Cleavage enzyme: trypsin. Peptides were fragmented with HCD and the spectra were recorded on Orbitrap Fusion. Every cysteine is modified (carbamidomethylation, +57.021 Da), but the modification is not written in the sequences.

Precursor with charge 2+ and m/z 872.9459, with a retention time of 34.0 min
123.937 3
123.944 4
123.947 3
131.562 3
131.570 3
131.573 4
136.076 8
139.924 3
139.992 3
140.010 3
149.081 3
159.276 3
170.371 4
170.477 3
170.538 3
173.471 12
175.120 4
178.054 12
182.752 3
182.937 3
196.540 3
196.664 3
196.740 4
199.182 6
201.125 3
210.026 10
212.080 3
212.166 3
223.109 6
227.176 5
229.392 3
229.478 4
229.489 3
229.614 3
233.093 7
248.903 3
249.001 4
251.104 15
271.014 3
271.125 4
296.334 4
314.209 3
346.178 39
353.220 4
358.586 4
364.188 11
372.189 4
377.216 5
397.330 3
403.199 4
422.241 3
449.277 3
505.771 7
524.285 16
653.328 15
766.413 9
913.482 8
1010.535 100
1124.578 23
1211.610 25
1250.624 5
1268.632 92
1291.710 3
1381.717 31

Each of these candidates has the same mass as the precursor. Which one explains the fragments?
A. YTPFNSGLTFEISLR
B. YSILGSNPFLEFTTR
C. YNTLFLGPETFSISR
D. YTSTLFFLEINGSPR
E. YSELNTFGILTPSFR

It's B: YSILGSNPFLEFTTR. The b and y ions that match come to 1 for A, 14 for B, 1 for C, 1 for D and 2 for E.

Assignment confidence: high, 99%
Matched peaks: 136.08 imm(Y); 175.12 y1+; 199.18 internal-IL-CO; 201.13 internal-SI; 223.11 a2+; 227.18 internal-IL; 233.09 b2-H2O+; 251.10 b2+; 314.21 internal-SIL; 346.18 b3-H2O+; 364.19 b3+; 372.19 internal-LGSN; 377.22 y3+; 505.77 y8++; 524.29 y4+; 653.33 y5+; 766.41 y6+; 913.48 y7+; 1010.54 y8+; 1124.58 y9+; 1211.61 y10+; 1250.62 y11-H2O+; 1268.63 y11+; 1381.72 y12+